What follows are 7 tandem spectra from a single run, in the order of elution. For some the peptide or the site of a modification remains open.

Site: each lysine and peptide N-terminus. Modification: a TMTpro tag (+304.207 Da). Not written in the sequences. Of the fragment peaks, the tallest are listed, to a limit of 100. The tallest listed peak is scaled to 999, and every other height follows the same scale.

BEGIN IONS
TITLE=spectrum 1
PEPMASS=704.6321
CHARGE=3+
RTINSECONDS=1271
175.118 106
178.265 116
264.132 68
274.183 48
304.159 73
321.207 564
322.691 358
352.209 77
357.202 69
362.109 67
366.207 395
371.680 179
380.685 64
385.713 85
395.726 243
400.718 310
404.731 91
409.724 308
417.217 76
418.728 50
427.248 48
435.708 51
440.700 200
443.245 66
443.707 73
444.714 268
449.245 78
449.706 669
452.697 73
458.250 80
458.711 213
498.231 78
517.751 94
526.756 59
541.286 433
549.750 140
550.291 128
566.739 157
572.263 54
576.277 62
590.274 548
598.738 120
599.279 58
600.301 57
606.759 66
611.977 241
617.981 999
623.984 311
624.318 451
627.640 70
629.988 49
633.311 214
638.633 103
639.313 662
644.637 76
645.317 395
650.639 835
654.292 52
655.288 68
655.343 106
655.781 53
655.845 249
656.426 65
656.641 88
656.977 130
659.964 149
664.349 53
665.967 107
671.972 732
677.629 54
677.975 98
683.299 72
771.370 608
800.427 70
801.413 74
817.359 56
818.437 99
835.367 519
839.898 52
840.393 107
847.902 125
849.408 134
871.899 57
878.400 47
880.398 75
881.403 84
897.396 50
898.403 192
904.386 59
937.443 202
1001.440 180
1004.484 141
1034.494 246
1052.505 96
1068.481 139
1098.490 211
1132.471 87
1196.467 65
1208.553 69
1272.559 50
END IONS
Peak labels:
mz,ion
175.118,y1
417.217,y3
835.367,y7
1196.467,y10
598.738,y10++
371.680,b3++
458.711,b5++
771.370,y7-CH4SO
817.359,y7-H2O
904.386,y8-H3PO4
452.697,y8-H3PO4++
1001.440,y9-H3PO4
1098.490,y10-H3PO4
1132.471,y10-CH4SO
549.750,y10-H3PO4++
566.739,y10-CH4SO++
1272.559,y12-H3PO4
322.691,b3-H3PO4++
366.207,b4-H3PO4++
818.437,b5-H3PO4
898.403,b5-H2O
409.724,b5-H3PO4++
449.706,b5-H2O++
458.250,b6-H3PO4++
498.231,b6-H2O++
590.274,b8-H3PO4++
671.972,parent-H3PO4+++
683.299,parent-CH4SO+++
362.109,internal PPS(+79.97)
Interpretation: RNS(+79.97)SSPPS(+79.97)PSSM(+15.99)NQR
P(correct): 0.98
Next best: none found
Chemical formula: C71[13C]7H133N25[15N]2O35P2S | Bonds covered: 5 of 14 | Order not fixed by the main ion series: R1-S3, P6-S8, P9-M12, N13-Q14

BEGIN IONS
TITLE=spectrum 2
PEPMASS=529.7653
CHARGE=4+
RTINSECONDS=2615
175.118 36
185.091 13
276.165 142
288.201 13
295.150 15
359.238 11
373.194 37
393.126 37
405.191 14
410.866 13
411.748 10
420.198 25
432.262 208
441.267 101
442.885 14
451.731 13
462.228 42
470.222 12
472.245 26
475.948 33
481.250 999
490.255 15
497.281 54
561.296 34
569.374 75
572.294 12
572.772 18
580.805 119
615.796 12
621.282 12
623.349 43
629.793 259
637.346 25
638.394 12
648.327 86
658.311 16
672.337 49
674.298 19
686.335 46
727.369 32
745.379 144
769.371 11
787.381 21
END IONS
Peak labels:
mz,ion
175.118,y1
276.165,y2
462.228,y4
561.296,y5
648.327,y6
745.379,y7
373.194,y7++
572.772,b7++
629.793,b8++
420.198,b8+++
686.335,b9++
727.369,y7-H2O
580.805,b8-H3PO4++
621.282,b8-NH3++
637.346,b9-H3PO4++
769.371,b11-H2O++
470.222,internal PSVAD
Interpretation: RRSES(+79.97)SGNLPSVADTR
P(correct): 0.40
Next best: RRSESS(+79.97)GNLPSVADTR (prob. 0.40); RRS(+79.97)ESSGNLPSVADTR (prob. 0.20)

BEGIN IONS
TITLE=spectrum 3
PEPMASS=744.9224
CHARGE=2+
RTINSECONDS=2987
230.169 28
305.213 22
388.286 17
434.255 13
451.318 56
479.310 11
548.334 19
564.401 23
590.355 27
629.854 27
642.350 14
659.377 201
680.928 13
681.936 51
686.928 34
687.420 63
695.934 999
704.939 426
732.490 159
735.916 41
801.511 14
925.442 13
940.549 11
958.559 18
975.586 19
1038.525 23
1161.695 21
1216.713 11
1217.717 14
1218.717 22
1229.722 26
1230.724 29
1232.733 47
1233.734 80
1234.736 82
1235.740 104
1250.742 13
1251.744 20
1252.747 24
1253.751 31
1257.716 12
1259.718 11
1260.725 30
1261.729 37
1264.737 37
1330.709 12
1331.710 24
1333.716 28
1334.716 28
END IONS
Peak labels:
mz,ion
451.318,y1
564.401,y2
732.490,y4
434.255,b1
590.355,b2
925.442,b5
1038.525,b6
801.511,y5-H3PO4
479.310,y6-H3PO4++
659.377,b3-H3PO4
940.549,b6-H3PO4
695.934,parent-H3PO4++
735.916,parent-H2O++
305.213,whole tag
Interpretation: ERS(+79.97)PALK
P(correct): 0.99
Next best: none found
Chemical formula: C50[13C]14H112N13[15N]4O20P | Bonds covered: 5 of 6 | Order not fixed by the main ion series: P4-A5

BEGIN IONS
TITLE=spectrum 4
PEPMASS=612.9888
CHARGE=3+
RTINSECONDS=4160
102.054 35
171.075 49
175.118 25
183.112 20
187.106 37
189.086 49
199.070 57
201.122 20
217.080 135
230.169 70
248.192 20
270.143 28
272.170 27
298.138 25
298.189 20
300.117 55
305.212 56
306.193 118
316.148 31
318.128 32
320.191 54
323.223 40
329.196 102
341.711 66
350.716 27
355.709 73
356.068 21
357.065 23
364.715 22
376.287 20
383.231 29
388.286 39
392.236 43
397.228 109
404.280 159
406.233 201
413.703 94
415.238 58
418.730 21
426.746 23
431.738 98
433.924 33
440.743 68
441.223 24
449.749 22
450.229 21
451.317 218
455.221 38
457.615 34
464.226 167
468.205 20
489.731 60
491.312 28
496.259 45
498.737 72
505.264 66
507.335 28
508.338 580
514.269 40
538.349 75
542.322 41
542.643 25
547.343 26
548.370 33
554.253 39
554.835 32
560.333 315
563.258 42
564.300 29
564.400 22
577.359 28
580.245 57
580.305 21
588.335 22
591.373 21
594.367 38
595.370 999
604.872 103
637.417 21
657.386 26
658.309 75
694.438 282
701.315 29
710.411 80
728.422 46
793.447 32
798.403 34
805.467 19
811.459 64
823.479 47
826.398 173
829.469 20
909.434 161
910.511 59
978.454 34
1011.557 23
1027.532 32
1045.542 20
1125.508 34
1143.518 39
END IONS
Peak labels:
mz,ion
451.317,y1
508.338,y2
595.370,y3
298.189,y3++
694.438,y4
823.479,y5
910.511,y6
1011.557,y7
404.280,b1
491.312,b2
658.309,b3
826.398,b5
1143.518,b8
577.359,y3-H2O
805.467,y5-H2O
560.333,b3-H3PO4
657.386,b4-H3PO4
728.422,b5-H3PO4
829.469,b6-H3PO4
909.434,b6-H2O
1045.542,b8-H3PO4
1125.508,b8-H2O
376.287,a1
798.403,a5
171.075,internal TS-H2O
187.106,internal VS
189.086,internal TS
199.070,internal SE-H2O
217.080,internal SE
270.143,internal PAT
298.138,internal SEV-H2O
300.117,internal TSE-H2O
316.148,internal SEV
318.128,internal TSE
102.054,imm. E
305.212,whole tag
Interpretation: VSS(+79.97)PATSEVSGK
P(correct): 0.95
Next best: none found
Chemical formula: C63[13C]14H132N15[15N]4O29P | Bonds covered: 10 of 11 | Order not fixed by the main ion series: P4-A5

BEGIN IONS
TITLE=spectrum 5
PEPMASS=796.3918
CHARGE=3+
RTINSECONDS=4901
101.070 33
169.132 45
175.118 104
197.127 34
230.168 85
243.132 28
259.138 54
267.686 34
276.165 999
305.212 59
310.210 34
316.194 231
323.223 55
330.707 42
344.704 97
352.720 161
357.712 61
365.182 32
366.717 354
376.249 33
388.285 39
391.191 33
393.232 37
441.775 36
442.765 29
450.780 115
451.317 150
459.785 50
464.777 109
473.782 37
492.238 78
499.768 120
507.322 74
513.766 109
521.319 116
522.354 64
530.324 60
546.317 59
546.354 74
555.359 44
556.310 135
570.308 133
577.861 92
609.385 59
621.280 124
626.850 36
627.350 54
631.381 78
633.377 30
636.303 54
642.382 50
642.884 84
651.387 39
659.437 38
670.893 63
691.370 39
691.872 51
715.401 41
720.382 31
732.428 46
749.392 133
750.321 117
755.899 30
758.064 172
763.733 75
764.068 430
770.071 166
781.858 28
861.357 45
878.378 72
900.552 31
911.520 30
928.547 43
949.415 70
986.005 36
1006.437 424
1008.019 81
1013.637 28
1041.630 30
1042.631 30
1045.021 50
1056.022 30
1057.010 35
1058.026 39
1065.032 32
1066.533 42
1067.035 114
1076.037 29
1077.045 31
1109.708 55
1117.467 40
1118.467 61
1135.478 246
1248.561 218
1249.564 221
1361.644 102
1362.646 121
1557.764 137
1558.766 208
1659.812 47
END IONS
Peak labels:
mz,ion
175.118,y1
276.165,y2
391.191,y3
492.238,y4
621.280,y5
750.321,y6
878.378,y7
949.415,y8
1006.437,y9
1135.478,y10
1248.561,y11
1361.644,y12
1557.764,y14
365.182,b3++
513.766,b6++
570.308,b7++
626.850,b8++
691.370,b9++
259.138,y2-NH3
861.357,y7-NH3
1117.467,y10-H2O
631.381,b3-H3PO4
316.194,b3-H3PO4++
732.428,b4-H3PO4
366.717,b4-H3PO4++
928.547,b6-H3PO4
464.777,b6-H3PO4++
1041.630,b7-H3PO4
521.319,b7-H3PO4++
577.861,b8-H3PO4++
642.382,b9-H3PO4++
670.893,b10-H3PO4++
763.733,parent-H3PO4+++
169.132,internal PV-CO
197.127,internal PV
243.132,internal LE
310.210,internal PVI
101.070,imm. Q
305.212,whole tag
627.350,b8++ isotope
691.872,b9++ isotope
1042.631,b7-H3PO4 isotope
1249.564,y11 isotope
1362.646,y12 isotope
1558.766,y14 isotope
Interpretation: RTS(+79.97)TPVILEGAQEETDTR
P(correct): 0.80
Next best: RT(+79.97)STPVILEGAQEETDTR (prob. 0.15)

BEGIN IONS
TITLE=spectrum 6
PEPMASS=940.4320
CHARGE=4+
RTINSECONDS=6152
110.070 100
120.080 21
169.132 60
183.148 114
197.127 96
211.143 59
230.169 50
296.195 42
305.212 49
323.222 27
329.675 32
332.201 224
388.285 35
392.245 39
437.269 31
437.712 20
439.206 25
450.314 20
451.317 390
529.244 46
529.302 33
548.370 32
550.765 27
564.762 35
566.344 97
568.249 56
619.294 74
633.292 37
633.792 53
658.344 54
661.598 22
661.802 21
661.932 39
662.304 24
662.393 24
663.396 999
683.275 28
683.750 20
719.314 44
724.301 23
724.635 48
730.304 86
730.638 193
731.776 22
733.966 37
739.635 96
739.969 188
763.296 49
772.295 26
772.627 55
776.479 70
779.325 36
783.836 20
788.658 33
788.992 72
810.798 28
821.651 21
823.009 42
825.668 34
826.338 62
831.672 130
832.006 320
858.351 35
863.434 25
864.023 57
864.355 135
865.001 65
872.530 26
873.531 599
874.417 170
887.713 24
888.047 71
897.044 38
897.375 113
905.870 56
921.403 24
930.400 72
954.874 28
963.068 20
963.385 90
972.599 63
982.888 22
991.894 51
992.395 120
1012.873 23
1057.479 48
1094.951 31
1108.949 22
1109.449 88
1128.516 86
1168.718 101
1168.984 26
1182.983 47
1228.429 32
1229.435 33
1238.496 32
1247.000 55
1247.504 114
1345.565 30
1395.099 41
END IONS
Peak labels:
mz,ion
451.317,y1
566.344,y2
663.396,y3
332.201,y3++
776.479,y4
873.531,y5
437.269,y5++
972.599,y6
1168.718,y8
392.245,b1
529.302,b2
658.344,b3
329.675,b3++
874.417,b5
437.712,b5++
772.295,b19+++
1057.479,b8-H3PO4
529.244,b8-H3PO4++
1128.516,b9-H3PO4
564.762,b9-H3PO4++
633.292,b10-H3PO4++
661.802,b11-H3PO4++
719.314,b12-H3PO4++
783.836,b13-H3PO4++
905.870,b15-H3PO4++
963.385,b16-H3PO4++
991.894,b17-H3PO4++
1108.949,b19-H3PO4++
1247.000,b21-H3PO4++
169.132,internal PV-CO
183.148,internal PL-CO
197.127,internal PV
211.143,internal PL
296.195,internal PVV
439.206,internal GPHF
110.070,imm. H
120.080,imm. F
305.212,whole tag
633.792,b10-H3PO4++ isotope
662.304,b11-H3PO4++ isotope
772.627,b19+++ isotope
992.395,b17-H3PO4++ isotope
1247.504,b21-H3PO4++ isotope
Interpretation: SHETDGGS(+79.97)AHGDEEDDGPHFEPVVPLPDK
P(correct): 0.95
Next best: none found
Chemical formula: C146[13C]14H239N38[15N]4O60P | Bonds covered: 12 of 28 | Order not fixed by the main ion series: T4-D5, G6-H19, F20-E21, P22-V23

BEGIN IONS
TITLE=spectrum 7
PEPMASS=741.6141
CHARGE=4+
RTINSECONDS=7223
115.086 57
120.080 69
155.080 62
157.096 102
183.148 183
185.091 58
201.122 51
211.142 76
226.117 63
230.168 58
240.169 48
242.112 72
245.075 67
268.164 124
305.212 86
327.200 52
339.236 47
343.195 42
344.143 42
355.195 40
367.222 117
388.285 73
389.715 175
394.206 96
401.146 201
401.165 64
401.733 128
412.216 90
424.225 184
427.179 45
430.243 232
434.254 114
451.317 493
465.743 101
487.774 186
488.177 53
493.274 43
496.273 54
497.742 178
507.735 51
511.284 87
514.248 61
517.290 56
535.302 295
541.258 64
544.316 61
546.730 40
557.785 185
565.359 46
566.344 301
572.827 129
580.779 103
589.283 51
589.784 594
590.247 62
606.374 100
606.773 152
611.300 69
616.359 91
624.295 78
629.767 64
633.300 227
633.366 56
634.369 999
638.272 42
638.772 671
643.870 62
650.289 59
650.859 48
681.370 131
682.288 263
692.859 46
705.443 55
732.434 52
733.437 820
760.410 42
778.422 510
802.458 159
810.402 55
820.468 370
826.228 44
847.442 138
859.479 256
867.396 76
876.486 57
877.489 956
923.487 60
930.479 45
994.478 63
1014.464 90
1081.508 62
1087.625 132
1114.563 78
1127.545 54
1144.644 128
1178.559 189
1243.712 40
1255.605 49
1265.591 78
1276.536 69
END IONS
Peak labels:
mz,ion
451.317,y1
566.344,y2
681.370,y3
778.422,y4
389.715,y4++
546.730,y6++
590.247,y7++
1276.536,y8
638.772,y8++
682.288,y9++
1265.591,y21++
434.254,b1
535.302,b2
634.369,b3
733.437,b4
820.468,b5
877.489,b6
1087.625,b8
1144.644,b9
1243.712,b10
760.410,y4-H2O
847.442,y5-H3PO4
424.225,y5-H3PO4++
994.478,y6-H3PO4
497.742,y6-H3PO4++
1081.508,y7-H3PO4
541.258,y7-H3PO4++
1178.559,y8-H3PO4
589.784,y8-H3PO4++
606.773,y8-CH4SO++
629.767,y8-H2O++
633.300,y9-H3PO4++
650.289,y9-CH4SO++
517.290,b2-H2O
616.359,b3-H2O
802.458,b5-H2O
859.479,b6-H2O
606.374,a3
705.443,a4
155.080,internal GP
157.096,internal GV
183.148,internal PL-CO
185.091,internal SP
201.122,internal TV
211.142,internal PL
242.112,internal SGP
245.075,internal ED
268.164,internal GPL
343.195,internal VVSG
344.143,internal VED
355.195,internal SGPL
401.165,internal GVED
496.273,internal PLGVE
611.300,internal PLGVED
305.212,whole tag
Interpretation: ETVVSGPLGVEDISPSM(+15.99)S(+79.97)PDDK
P(correct): 0.99
Next best: none found
Chemical formula: C111[13C]14H206N25[15N]4O48PS | Bonds covered: 17 of 21 | Order not fixed by the main ion series: P7-L8, E11-I13, M17-S18

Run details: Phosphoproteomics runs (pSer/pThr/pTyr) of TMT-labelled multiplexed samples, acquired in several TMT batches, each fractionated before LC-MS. Recorded for this sample: fraction: 5. Proteolytic enzyme: trypsin. Fragmentation by HCD.